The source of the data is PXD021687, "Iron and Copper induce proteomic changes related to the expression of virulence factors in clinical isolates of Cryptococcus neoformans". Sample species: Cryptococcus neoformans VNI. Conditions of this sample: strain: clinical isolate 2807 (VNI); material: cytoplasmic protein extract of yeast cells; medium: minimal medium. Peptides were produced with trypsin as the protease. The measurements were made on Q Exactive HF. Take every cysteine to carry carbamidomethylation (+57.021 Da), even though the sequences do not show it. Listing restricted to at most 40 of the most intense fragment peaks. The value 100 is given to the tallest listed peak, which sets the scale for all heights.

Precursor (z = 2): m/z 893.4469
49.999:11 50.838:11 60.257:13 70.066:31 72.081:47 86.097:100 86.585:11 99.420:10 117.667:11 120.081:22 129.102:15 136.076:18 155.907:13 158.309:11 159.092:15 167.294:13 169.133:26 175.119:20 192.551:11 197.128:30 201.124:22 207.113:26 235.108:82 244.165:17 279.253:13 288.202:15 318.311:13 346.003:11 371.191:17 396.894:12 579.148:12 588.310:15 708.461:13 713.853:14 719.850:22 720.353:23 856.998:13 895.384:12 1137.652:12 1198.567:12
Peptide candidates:
1. AYLPVSESFGFNADLR: 90%
Calculated mass: 1784.8733 Da
Explained intensity: 60%
Source protein: Elongation factor 2 (CNAG_06840, J9VJJ6)
Residues: 766-781
Taxon: Cryptococcus neoformans
Order not shown by the fragments: A1-Y2, P4-F11, N12-D14
Matched peaks: 70.066 = imm P, 72.081 = imm V, 86.097 = imm L/I, 120.081 = imm F, 136.076 = imm Y, 169.133 = PV-CO internal, 175.119 = y1, 197.128 = PV internal, 207.113 = a2, 235.108 = b2, 288.202 = y2, 588.310 = y5, 719.850 = y13 2+, 720.353 = y13 2+ 13C, 1198.567 = b11